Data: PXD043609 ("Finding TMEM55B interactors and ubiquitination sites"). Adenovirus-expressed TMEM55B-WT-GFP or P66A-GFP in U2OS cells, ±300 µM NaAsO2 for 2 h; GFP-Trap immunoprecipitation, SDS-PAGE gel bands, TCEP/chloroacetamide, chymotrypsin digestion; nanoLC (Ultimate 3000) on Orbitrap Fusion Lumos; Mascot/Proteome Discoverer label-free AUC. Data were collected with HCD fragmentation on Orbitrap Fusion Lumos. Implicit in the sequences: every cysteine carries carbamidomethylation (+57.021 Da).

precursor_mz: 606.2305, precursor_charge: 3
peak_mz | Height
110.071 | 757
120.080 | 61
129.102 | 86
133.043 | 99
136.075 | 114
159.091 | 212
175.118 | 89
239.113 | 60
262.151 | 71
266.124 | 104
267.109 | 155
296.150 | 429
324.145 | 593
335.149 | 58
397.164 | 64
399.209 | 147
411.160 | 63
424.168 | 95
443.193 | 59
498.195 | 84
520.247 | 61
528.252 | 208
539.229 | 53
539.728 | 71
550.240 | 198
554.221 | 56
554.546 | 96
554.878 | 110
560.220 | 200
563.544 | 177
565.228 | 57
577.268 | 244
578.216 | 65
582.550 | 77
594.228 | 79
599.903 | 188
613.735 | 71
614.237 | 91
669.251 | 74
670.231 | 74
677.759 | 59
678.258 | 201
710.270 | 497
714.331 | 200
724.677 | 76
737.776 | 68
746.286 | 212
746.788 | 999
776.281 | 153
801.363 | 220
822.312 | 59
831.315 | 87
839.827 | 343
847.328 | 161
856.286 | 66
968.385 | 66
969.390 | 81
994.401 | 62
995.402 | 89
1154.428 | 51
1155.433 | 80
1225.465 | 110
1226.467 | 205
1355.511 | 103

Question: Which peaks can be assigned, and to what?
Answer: 110.071 [imm. H], 133.043 [imm. C(cam)], 159.091 [imm. W], 175.118 [y1], 262.151 [y2], 266.124 [b3], 399.209 [y3], 528.252 [y4], 563.544 [y13(3+)], 565.228 [y9-H2O(2+)], 582.550 [y14(3+)], 714.331 [y5], 776.281 [y12(2+)], 801.363 [y6], 856.286 [b8]

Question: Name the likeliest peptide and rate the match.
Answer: AGHCEDEGCSWEHSR
Certainty: high, 99%